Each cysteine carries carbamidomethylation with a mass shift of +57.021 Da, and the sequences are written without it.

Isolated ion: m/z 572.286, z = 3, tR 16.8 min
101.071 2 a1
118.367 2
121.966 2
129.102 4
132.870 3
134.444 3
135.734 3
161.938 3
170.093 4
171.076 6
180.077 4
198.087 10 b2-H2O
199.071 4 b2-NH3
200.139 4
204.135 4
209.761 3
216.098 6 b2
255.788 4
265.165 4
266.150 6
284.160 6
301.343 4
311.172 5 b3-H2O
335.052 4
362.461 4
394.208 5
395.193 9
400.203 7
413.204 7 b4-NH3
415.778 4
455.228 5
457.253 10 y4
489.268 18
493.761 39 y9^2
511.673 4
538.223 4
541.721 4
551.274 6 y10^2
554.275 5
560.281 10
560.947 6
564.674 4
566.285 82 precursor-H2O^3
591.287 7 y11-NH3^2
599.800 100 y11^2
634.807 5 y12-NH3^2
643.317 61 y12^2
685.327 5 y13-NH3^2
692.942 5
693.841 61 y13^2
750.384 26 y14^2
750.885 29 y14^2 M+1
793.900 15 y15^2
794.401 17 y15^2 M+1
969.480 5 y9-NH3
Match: QSLTSPDSQSARPANR
Confidence in the match: near certain
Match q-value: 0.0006 | Protein's organism: Homo sapiens | Observed mass: 1713.836 Da | Residues the ladder does not order: S8-R12, P13-R16

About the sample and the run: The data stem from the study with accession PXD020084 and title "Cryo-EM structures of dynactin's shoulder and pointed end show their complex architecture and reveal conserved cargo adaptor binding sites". Origin (species): Homo sapiens. The sample: run type: fraction series; material: purified dynactin complex from brain; treatment: BS3 crosslinking; dose: 1.5 mM BS3; time: 2 hours crosslinking at 4 °C; extract: strong cation exchange crosslink enrichment; fraction: SCX fractions 16-17. Proteolysis: trypsin. Data were collected on Orbitrap Fusion Lumos.